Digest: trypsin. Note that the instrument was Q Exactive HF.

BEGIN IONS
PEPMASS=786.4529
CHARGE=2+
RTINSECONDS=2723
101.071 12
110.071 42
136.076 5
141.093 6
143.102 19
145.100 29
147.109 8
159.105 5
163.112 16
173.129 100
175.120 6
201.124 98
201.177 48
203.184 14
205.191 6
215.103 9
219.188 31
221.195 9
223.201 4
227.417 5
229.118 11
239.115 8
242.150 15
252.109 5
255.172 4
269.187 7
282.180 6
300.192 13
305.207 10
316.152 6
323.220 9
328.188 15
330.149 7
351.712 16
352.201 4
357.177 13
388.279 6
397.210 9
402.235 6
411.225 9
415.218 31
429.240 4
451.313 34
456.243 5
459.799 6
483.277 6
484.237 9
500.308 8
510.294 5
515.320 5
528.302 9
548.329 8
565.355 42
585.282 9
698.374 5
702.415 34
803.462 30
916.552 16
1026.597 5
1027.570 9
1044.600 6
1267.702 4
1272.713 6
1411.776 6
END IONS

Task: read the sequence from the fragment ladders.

The 2+ precursor at m/z 786.4529 corresponds to a neutral mass of 1570.891 Da.

For the y series, read from the C-terminus and start from water plus a proton (19.018):
y1 451.313: +432.295 = K(+304.21)
y2 565.355: +114.042 = N
y3 702.415: +137.060 = H
y4 803.462: +101.047 = T
y5 916.552: +113.090 = L/I
y6 1044.600: +128.048 = Q
y8 1272.713: +228.113 = a gap consistent with D + L/I, or E + V, or M + P
From the final y ion to the whole peptide (MH+): 299.19 = a stretch of undetermined residues

b series | from N-terminus | start H+ (1.007):
b2 201.124: +200.117 = a gap consistent with L/I + S, or T + V
b3 300.192: +99.068 = V
b4 415.218: +115.026 = D
b5 528.302: +113.084 = L/I

Result: [200.117 Da]VDLQLTHNK[iTRAQ8plex], incomplete where a mass is shown. L stands for leucine or isoleucine, which have the same mass.

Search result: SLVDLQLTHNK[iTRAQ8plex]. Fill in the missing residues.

200.117: SL, 200.116 by calculation
Calculated mass 1570.899 Da; observed 1570.891 Da.

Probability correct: 99%
Annotated peaks: 101.071 imm. Q, 110.071 imm. H, 173.129 a2, 201.124 b2, 215.103 internal VD, 229.118 internal DL, 242.150 internal LQ, 252.109 internal HN, 282.180 b3-18, 300.192 b3, 357.177 internal DLQ, 397.210 b4-18, 415.218 b4, 451.313 y1, 456.243 internal VDLQ, 500.308 a5, 510.294 b5-18, 528.302 b5, 548.329 y2-17, 565.355 y2, 702.415 y3, 803.462 y4, 916.552 y5, 1026.597 y6-18, 1027.570 y6-17, 1044.600 y6, 1272.713 y8